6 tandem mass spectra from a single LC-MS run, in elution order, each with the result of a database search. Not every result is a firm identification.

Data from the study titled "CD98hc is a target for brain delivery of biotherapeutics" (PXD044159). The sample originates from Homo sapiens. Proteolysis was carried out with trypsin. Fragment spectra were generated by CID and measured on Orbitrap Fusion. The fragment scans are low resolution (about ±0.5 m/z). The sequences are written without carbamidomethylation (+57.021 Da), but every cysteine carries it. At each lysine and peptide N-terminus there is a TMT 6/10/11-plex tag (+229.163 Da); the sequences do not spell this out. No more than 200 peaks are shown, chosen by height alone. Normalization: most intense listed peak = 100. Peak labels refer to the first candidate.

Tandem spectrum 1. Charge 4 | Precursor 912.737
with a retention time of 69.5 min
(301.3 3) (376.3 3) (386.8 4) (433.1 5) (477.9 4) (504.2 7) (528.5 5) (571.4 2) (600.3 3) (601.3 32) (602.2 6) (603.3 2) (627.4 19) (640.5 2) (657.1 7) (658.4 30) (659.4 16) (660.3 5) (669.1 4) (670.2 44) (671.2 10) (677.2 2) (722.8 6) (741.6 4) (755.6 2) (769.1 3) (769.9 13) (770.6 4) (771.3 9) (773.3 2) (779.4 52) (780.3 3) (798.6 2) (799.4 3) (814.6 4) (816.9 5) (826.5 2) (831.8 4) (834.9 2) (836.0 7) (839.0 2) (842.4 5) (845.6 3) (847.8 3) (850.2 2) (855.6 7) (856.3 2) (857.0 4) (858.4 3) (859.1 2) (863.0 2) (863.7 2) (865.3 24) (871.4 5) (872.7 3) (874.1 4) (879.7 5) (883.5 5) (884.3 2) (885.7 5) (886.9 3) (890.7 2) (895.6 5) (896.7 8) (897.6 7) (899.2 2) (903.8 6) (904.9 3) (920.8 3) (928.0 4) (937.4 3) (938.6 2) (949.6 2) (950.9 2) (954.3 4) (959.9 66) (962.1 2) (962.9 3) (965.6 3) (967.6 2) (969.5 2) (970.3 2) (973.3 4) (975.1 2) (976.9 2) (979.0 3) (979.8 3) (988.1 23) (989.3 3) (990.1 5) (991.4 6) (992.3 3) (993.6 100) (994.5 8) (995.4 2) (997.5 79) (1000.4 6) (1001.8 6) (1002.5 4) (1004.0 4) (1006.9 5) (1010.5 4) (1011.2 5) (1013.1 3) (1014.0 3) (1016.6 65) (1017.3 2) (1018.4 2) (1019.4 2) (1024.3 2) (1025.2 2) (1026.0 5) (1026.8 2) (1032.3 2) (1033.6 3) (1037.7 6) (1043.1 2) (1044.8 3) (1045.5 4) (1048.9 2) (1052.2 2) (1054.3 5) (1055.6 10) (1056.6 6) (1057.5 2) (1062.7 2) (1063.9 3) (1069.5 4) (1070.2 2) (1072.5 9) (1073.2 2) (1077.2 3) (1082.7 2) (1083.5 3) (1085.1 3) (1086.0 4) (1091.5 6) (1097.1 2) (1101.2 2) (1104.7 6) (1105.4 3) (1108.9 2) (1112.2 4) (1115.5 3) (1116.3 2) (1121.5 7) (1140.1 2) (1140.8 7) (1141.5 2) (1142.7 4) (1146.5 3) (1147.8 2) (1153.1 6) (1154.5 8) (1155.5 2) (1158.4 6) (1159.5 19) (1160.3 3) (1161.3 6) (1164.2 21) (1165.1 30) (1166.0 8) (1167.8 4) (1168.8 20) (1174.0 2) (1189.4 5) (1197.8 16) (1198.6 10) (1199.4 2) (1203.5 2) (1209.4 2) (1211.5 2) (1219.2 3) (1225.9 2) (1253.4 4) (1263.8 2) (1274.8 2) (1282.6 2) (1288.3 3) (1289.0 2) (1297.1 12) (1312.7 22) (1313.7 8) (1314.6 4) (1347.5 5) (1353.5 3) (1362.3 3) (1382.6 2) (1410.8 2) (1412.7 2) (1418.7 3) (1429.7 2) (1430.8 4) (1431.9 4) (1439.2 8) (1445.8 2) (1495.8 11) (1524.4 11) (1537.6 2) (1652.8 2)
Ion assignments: 376.3 (y(1)), 601.3 (y(4)), 602.2 (y(4) isotope), 658.4 (y(5)), 659.4 (y(5) isotope), 771.3 (y(6)), 1072.5 (b(23)++), 1418.7 (y(14)), 1495.8 (b(33)++), 1524.4 (b(34)++)
Ranked matches:
1. GSAGPPGATGFPGAAGRVGPPGPSGNAGPPGPP(+15.99)GPAGK - less likely

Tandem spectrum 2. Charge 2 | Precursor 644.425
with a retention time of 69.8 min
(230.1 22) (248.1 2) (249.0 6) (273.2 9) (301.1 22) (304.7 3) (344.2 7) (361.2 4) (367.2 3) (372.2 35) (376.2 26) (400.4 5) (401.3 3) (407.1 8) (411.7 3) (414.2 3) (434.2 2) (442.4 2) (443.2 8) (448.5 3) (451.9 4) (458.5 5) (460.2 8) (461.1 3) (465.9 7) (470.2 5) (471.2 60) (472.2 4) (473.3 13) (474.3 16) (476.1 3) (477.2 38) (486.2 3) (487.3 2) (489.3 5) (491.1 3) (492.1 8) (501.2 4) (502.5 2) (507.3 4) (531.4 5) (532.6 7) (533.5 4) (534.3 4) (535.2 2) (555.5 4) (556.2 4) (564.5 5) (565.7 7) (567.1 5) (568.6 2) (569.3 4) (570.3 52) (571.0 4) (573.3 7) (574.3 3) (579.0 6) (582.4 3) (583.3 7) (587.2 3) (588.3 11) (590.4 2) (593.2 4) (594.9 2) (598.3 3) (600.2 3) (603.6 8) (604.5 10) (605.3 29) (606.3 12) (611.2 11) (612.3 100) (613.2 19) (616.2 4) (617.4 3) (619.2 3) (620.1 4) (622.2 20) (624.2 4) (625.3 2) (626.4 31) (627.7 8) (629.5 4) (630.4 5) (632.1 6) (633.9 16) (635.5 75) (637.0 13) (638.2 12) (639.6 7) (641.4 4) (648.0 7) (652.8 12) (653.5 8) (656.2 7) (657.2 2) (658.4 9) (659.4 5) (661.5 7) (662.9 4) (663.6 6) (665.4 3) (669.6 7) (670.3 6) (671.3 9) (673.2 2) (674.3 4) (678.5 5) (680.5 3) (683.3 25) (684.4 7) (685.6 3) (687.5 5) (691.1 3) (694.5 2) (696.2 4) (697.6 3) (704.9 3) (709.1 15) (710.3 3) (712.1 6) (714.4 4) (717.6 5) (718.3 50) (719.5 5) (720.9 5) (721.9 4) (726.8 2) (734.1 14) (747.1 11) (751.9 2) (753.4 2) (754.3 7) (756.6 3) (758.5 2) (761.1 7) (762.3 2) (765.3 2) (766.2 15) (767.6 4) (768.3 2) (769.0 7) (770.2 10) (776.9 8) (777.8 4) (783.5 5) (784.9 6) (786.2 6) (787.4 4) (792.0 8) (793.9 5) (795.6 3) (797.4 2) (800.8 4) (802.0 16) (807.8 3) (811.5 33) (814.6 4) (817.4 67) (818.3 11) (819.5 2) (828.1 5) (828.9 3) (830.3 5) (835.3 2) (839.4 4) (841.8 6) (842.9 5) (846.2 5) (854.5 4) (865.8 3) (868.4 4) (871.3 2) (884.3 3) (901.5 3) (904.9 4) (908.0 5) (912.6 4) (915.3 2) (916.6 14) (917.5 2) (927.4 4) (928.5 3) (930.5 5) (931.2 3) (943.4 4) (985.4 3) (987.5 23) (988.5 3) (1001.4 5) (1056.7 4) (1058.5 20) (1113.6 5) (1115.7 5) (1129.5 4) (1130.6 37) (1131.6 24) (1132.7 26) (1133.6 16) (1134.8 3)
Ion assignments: 273.2 (a(1)), 301.1 (b(1)), 344.2 (a(2)), 372.2 (b(2)), 376.2 (y(1)), 471.2 (b(3)), 472.2 (b(3) isotope), 477.2 (y(2)), 570.3 (b(4)), 588.3 (y(3)-NH3), 605.3 (y(3)), 606.3 (y(3) isotope), 635.5 (precursor-H2O++), 665.4 (b(5)-H2O), 683.3 (b(5)), 684.4 (b(5) isotope), 718.3 (y(4)), 719.5 (y(4) isotope), 811.5 (b(6)), 817.4 (y(5)), 818.3 (y(5) isotope), 916.6 (y(6)), 917.5 (y(6) isotope), 987.5 (y(7)), 988.5 (y(7) isotope)
Ranked matches:
1. AAVVLQTK - almost certain

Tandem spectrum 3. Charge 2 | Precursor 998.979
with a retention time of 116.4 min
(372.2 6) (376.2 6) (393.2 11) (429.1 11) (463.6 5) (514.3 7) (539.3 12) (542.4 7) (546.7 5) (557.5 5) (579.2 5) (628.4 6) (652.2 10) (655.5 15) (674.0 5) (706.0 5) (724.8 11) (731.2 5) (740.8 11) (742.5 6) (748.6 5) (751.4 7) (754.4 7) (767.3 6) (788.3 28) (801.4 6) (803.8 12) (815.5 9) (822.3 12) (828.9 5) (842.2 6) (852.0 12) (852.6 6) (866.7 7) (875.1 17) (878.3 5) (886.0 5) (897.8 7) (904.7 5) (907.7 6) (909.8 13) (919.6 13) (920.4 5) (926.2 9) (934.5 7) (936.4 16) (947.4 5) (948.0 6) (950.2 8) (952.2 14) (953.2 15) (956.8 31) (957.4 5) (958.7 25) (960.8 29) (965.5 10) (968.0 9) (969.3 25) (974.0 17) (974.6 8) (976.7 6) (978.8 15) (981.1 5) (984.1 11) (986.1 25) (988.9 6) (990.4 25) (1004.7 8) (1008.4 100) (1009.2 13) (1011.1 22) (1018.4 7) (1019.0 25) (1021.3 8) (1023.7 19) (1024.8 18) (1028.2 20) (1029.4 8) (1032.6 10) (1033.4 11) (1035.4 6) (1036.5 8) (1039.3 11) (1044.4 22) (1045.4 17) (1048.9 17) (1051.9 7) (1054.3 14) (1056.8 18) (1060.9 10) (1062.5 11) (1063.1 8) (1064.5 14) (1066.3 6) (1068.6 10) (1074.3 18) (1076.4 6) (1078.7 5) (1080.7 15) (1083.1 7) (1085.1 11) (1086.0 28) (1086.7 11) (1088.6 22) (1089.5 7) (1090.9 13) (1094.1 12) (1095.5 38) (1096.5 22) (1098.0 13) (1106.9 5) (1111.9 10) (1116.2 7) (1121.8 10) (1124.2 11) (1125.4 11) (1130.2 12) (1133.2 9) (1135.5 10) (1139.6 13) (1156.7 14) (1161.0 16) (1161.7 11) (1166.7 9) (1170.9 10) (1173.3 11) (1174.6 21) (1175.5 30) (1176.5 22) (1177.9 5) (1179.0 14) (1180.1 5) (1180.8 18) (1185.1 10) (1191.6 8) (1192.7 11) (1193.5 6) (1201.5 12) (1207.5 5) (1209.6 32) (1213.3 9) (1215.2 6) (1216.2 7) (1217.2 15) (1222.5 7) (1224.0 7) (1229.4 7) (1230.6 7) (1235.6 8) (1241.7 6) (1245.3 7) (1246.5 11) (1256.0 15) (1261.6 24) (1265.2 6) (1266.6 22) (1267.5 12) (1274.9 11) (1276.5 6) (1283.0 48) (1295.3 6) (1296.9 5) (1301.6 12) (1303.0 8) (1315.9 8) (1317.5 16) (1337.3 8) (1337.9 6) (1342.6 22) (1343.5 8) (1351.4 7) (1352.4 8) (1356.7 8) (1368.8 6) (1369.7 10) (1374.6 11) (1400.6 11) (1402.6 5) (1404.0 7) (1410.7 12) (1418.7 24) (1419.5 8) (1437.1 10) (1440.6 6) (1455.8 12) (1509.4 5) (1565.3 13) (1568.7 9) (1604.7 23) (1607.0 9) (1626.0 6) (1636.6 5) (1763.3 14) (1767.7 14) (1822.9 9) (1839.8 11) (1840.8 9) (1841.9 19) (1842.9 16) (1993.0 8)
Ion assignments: 393.2 (b(1)), 731.2 (y(6)), 751.4 (b(4)), 788.3 (y(7)), 822.3 (b(5)), 936.4 (b(6)), 957.4 (y(8)-NH3), 1044.4 (y(9)-NH3), 1045.4 (y(9)-NH3 isotope), 1175.5 (y(10)), 1176.5 (y(10) isotope), 1191.6 (b(8)-H2O), 1209.6 (b(8)), 1229.4 (y(11)-NH3), 1230.6 (y(11)-NH3 isotope), 1246.5 (y(11)), 1266.6 (b(9)), 1267.5 (b(9) isotope), 1317.5 (y(12)), 1400.6 (y(13)-H2O), 1418.7 (y(13)), 1604.7 (y(14)), 1822.9 (b(14))
Ranked matches:
1. YWTAANSWGP(+15.99)AWGER - about even
2. YWTAANSWGPAW(+15.99)GER - less likely
Too few site-determining ions to place the modification firmly.

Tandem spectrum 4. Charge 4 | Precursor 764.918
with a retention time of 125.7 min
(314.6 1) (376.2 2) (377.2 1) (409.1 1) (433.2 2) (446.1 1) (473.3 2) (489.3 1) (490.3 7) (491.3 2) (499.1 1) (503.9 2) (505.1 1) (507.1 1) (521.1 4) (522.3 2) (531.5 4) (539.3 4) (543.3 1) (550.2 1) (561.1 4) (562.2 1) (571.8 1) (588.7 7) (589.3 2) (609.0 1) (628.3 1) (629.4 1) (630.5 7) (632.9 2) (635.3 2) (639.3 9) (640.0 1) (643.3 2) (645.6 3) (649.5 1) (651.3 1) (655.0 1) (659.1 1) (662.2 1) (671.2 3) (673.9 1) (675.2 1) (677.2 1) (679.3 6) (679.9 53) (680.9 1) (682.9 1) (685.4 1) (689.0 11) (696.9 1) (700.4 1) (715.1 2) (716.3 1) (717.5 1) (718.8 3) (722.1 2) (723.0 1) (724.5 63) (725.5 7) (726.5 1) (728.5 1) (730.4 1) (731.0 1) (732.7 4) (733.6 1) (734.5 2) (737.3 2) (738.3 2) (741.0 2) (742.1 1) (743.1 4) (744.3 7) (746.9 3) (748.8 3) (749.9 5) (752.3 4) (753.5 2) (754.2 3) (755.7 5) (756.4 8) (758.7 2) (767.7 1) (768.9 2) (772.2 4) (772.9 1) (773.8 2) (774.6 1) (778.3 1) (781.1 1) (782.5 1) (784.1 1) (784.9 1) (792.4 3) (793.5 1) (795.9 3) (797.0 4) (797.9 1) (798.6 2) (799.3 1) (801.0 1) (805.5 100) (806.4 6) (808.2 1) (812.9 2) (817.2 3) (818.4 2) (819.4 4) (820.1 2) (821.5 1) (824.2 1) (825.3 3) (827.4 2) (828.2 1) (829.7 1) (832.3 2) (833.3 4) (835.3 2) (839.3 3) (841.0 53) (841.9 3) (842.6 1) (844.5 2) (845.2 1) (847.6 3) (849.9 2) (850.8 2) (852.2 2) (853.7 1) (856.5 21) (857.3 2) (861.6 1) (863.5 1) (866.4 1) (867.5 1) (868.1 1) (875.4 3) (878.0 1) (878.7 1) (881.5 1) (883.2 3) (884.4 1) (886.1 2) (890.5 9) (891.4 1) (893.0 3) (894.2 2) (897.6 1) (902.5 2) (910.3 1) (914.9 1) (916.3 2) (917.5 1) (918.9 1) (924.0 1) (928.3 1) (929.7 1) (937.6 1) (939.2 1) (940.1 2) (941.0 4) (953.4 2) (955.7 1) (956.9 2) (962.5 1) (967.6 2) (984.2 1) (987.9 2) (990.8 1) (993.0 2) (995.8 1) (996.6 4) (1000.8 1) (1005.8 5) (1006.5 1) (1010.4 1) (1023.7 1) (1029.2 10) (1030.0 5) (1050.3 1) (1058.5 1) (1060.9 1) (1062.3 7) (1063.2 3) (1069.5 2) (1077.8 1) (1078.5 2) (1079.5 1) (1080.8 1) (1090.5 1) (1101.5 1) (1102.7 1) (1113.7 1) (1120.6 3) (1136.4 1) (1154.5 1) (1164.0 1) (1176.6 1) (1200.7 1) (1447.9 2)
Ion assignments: 490.3 (y(3)), 491.3 (y(3) isotope), 639.3 (b(11)++), 679.9 (y(11)++), 689.0 (b(12)++), 724.5 (b(13)++), 805.5 (y(14)++), 841.0 (y(15)++), 890.5 (y(16)++), 941.0 (y(17)++), 1120.6 (b(21)++)
Ranked matches:
1. SSGPTSLFAVTVAPPGARQ(+0.98)GQQQAGGK - less likely
2. SSGPTSLFAVTVAPPGARQGQ(+0.98)QQAGGK - less likely
3. SSGPTSLFAVTVAPPGARQGQQ(+0.98)QAGGK - less likely
4. SSGPTSLFAVTVAPPGARQGQQQ(+0.98)AGGK - less likely
Too few site-determining ions to place the modification firmly.

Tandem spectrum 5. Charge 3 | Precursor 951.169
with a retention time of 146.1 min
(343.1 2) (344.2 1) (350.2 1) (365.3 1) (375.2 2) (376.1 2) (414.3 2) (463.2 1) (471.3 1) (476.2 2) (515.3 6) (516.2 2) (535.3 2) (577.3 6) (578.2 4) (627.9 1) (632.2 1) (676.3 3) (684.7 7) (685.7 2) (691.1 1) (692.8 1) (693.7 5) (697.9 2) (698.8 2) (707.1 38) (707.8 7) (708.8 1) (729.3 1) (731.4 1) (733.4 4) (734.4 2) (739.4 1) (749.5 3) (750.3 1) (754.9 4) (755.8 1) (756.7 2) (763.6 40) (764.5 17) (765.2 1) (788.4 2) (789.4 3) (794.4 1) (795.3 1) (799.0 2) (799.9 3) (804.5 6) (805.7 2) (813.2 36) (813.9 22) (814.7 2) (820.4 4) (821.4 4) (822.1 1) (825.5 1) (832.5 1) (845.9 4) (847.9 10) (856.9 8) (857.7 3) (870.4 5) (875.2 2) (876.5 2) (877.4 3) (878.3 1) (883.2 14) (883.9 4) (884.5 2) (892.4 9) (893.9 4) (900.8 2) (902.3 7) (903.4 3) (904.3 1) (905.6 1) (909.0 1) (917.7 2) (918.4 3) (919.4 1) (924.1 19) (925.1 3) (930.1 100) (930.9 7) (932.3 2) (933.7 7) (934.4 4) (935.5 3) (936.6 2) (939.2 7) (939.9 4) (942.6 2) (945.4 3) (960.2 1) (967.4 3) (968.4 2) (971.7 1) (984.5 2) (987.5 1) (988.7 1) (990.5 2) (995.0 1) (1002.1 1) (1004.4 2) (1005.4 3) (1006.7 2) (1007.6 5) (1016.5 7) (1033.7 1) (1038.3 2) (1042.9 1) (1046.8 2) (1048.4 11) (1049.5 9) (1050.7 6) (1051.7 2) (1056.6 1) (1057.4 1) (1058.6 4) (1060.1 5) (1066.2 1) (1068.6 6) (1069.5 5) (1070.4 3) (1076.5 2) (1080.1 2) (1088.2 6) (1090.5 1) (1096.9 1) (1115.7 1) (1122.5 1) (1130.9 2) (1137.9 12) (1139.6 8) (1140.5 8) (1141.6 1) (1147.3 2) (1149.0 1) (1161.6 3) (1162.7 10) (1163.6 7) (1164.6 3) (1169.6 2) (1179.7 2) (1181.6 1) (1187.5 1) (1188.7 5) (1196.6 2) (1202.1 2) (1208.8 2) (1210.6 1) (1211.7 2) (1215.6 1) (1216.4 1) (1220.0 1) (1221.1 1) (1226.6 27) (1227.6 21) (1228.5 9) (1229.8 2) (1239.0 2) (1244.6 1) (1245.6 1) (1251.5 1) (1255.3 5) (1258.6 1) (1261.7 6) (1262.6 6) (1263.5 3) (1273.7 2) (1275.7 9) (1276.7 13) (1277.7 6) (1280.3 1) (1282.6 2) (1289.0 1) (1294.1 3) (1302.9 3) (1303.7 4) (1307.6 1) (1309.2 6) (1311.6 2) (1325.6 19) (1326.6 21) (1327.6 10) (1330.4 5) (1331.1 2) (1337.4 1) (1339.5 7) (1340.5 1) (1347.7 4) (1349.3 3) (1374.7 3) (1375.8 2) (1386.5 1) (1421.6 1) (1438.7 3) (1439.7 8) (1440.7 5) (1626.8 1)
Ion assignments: 375.2 (y(3)), 515.3 (b(3)), 516.2 (b(3) isotope), 577.3 (y(5)), 676.3 (y(6)), 707.1 (b(11)++ or b(18)+++), 733.4 (y(7)), 734.4 (y(7) isotope), 763.6 (b(12)++), 788.4 (y(15)++), 813.2 (b(13)++), 820.4 (y(8)), 847.9 (b(14)-H2O++), 892.4 (b(15)++), 967.4 (y(9)), 968.4 (y(9) isotope), 1048.4 (b(8)), 1049.5 (b(8) isotope), 1068.6 (y(10)), 1069.5 (y(10) isotope), 1137.9 (b(20)++), 1139.6 (y(11)), 1161.6 (b(9)), 1226.6 (y(12)), 1227.6 (y(12) isotope), 1276.7 (b(10)), 1277.7 (b(10) isotope), 1325.6 (y(13)), 1438.7 (y(14))
Ranked matches:
1. LATPTYGDLN(+0.98)HLVSATM(+15.99)SGVTTSLR - about even
2. LATPTYGDLNHLVSATM(+15.99)SGVTTSLR with an M+1 precursor - less likely
Either deamidation, or the instrument picked a heavier isotope.

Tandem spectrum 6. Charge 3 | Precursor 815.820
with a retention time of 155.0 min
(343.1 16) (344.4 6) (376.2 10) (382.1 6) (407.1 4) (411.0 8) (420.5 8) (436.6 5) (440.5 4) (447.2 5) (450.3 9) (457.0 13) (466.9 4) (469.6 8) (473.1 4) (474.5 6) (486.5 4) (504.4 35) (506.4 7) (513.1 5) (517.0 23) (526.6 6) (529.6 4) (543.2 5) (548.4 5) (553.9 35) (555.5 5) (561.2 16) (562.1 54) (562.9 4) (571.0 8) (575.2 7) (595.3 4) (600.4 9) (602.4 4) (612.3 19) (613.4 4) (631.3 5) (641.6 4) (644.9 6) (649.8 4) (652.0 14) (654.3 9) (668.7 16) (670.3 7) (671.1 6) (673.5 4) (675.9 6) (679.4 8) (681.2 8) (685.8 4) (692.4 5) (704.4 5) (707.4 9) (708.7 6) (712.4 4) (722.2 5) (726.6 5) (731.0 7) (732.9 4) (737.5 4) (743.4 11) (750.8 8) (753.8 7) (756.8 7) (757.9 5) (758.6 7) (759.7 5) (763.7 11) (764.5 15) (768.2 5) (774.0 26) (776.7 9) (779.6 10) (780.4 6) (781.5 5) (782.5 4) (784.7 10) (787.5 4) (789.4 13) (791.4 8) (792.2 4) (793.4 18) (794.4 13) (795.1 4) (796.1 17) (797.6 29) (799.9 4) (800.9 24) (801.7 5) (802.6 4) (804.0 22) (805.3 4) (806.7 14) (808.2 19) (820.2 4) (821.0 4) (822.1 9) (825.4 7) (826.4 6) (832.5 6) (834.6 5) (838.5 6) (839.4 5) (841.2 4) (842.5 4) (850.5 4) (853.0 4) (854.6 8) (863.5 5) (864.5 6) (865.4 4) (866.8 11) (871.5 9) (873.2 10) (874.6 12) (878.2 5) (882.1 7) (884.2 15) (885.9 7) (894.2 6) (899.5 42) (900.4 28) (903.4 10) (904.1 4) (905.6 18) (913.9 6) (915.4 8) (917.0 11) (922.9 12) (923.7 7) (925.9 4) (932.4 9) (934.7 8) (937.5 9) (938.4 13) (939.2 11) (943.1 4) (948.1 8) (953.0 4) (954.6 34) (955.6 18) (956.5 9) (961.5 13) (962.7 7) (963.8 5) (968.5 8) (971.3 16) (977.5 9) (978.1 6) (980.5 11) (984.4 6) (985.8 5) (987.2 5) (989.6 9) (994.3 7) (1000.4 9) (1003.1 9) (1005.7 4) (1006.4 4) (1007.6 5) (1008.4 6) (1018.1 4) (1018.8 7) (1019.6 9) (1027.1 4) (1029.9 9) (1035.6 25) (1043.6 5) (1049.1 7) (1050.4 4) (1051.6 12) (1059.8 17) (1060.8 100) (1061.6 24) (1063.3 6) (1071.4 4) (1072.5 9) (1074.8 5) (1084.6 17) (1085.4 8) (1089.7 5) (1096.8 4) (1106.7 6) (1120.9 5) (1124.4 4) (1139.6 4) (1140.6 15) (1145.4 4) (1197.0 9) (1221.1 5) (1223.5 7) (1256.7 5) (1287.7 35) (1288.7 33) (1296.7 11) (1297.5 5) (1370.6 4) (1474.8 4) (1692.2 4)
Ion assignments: 376.2 (y(1)), 447.2 (y(2)), 450.3 (y(6)++), 600.4 (b(4)), 673.5 (y(4)), 758.6 (b(6)), 774.0 (b(14)++), 899.5 (y(6)), 900.4 (y(6) isotope), 980.5 (y(17)++), 1000.4 (b(18)++), 1019.6 (y(7)-NH3), 1035.6 (b(19)++), 1084.6 (b(10)), 1085.4 (b(10) isotope), 1296.7 (b(12)), 1297.5 (b(12) isotope), 1474.8 (y(11))
Ranked matches:
1. GVTIASGGVLPN(+0.98)IHPELLAK - highly likely